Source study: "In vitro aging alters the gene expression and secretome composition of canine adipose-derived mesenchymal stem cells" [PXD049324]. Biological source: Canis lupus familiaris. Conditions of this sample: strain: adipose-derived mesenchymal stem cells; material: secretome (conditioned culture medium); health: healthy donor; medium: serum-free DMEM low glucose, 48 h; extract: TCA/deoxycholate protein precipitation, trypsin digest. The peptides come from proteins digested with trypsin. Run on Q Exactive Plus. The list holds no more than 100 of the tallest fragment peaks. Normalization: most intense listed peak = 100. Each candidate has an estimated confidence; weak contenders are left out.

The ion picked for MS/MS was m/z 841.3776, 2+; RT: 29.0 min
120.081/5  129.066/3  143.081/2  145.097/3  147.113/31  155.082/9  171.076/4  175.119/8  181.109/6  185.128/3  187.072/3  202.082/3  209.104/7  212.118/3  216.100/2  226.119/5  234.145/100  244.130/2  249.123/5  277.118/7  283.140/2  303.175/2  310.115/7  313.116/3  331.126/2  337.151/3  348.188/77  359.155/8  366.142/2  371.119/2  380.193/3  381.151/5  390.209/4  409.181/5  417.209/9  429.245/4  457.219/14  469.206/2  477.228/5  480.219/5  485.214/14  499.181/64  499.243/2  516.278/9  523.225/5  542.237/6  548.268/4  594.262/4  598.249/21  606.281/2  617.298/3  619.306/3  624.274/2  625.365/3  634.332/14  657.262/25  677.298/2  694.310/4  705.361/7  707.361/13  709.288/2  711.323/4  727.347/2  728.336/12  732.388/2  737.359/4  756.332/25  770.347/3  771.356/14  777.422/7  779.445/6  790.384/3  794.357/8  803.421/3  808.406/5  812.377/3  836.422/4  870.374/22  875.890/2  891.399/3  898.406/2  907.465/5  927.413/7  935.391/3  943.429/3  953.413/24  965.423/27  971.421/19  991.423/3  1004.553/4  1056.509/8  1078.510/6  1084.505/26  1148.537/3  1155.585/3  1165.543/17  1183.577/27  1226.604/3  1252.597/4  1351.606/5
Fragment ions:
- 147.11: y1 +K
- 234.15: y2 +S
- 348.19: y3 +N
- 499.18: y4 +C(+47.98)
- 598.25: y5 +V
- 812.38: y7 +TI
- 277.12: b2 +FE
- 485.21: b4 +AH
- 542.24: b5 +G
- 657.26: b6 +D
- 756.33: b7 +V
- 870.37: b8 +N
- 971.42: b9 +T
- 1084.51: b10 +I
- 1183.58: b11 +V
- 694.31: y6-NH3
- 953.41: b9-H2O
- 249.12: a2
- 457.22: a4
- 728.34: a7
- 943.43: a9
- 1056.51: a10
- 1155.59: a11
- 181.11: internal AH-CO
- 202.08: internal NS
- 209.10: internal AH
- 216.10: internal NT
- 310.12: internal HGD
- 381.15: internal AHGD
- 409.18: internal HGDV
- 120.08: imm F
Likeliest peptide: FEAHGDVNTIVC(+47.98)NSK
How sure: 0.75
Runners-up: anything else (0.25)
Neutral mass: 1680.741 Da